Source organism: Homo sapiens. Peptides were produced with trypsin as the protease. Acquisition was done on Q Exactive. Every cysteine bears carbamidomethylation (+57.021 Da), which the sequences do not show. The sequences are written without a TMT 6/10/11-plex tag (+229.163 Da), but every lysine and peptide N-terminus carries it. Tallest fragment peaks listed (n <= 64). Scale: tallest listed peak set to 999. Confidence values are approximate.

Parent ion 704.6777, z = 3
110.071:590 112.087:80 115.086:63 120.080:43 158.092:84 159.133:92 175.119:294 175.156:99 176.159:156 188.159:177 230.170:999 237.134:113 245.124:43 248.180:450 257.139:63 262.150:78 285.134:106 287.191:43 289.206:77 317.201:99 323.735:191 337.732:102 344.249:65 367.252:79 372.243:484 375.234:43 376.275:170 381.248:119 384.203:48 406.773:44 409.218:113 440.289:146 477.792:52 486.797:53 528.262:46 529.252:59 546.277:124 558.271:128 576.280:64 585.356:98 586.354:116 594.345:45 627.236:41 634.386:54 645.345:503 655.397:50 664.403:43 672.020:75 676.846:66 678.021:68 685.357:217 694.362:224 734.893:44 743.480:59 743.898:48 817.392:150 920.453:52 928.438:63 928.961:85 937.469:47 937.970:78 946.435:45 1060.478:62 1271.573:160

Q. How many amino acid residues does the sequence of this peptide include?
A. It has 14 residues.

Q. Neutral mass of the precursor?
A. It is 2111.011 Da, since (m/z − 1.00728) × 3 gives that value.

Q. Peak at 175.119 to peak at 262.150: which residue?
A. The peaks are 87.031 apart, matching serine (S) with residue mass 87.032.

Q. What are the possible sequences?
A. SKS(ph)PNNEGDVHFSR - 0.99

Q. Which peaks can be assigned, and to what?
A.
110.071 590 Imm-H
112.087 80 Imm-R-NH3
115.086 63 unassigned
120.080 43 Imm-F
158.092 84 y1-NH3
159.133 92 unassigned
175.119 294 y1
175.156 99 unassigned
176.159 156 unassigned
188.159 177 unassigned
230.170 999 tag ion
237.134 113 VH internal
245.124 43 y2-NH3
248.180 450 unassigned
257.139 63 HF-CO internal
262.150 78 y2
285.134 106 HF internal
287.191 43 unassigned
289.206 77 a1
317.201 99 b1
323.735 191 unassigned
337.732 102 b2^2+
344.249 65 unassigned
367.252 79 unassigned
372.243 484 b3-H3PO4^2+
375.234 43 unassigned
376.275 170 unassigned
381.248 119 unassigned
384.203 48 VHF internal
406.773 44 unassigned
409.218 113 y3
440.289 146 unassigned
477.792 52 b5-H3PO4^2+
486.797 53 unassigned
528.262 46 y4-H2O
529.252 59 y4-NH3
546.277 124 y4
558.271 128 unassigned
576.280 64 unassigned
585.356 98 unassigned
586.354 116 unassigned
594.345 45 unassigned
627.236 41 PNNEGD internal
634.386 54 unassigned
645.345 503 y5
655.397 50 unassigned
664.403 43 unassigned
672.020 75 precursor-H3PO4^3+
676.846 66 unassigned
678.021 68 unassigned
685.357 217 b9-H3PO4^2+
694.362 224 unassigned
734.893 44 b10-H3PO4^2+
743.480 59 b3-H3PO4
743.898 48 unassigned
817.392 150 y7
920.453 52 unassigned
928.438 63 unassigned
928.961 85 unassigned
937.469 47 unassigned
937.970 78 unassigned
946.435 45 y8
1060.478 62 y9
1271.573 160 y11

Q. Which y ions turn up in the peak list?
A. y1, y2, y3, y4, y5, y7, y8, y9 and y11.